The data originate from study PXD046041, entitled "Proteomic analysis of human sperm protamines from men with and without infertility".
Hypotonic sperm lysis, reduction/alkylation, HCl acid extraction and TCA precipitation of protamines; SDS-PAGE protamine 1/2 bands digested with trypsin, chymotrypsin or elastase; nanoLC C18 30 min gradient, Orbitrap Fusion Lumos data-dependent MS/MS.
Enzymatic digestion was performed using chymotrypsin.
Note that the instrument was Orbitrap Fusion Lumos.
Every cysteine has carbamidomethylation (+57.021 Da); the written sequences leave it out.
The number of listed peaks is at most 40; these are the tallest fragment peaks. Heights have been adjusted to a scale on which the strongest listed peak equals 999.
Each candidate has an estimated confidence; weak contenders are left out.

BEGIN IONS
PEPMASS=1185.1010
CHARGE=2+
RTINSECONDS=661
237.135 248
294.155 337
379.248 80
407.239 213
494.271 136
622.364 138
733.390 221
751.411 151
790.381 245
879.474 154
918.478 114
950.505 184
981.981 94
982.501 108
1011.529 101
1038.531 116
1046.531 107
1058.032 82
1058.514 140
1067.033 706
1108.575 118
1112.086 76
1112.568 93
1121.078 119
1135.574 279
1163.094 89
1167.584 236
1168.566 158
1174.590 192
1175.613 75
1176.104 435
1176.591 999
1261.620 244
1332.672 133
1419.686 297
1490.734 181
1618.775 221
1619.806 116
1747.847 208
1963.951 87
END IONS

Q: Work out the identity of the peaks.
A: {"790.381": "y8", "918.478": "y9", "1046.531": "y10", "1174.590": "y12", "1261.620": "y13", "1332.672": "y14", "1419.686": "y15", "1490.734": "y16", "1618.775": "y17", "1747.847": "y18", "981.981": "y20 2+", "1038.531": "y21 2+", "1067.033": "y22 2+", "1135.574": "y23 2+", "237.135": "b2", "294.155": "b3", "407.239": "b4", "494.271": "b5", "622.364": "b6", "751.411": "b7", "879.474": "b8", "950.505": "b9", "1108.575": "b11", "1011.529": "b20 2+", "1058.032": "y22-H2O 2+", "1058.514": "y22-NH3 2+", "733.390": "b7-H2O", "1619.806": "b17-NH3", "379.248": "a4", "1176.104": "p-H2O 2+", "1176.591": "p-NH3 2+"}

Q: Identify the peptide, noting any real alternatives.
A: VHGLSKEQASASGAQKGRTQGGSQ [confident]

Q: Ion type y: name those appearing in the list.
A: y8, y9, y10, y12, y13, y14, y15, y16, y17, y18, y20, y21, y22 and y23.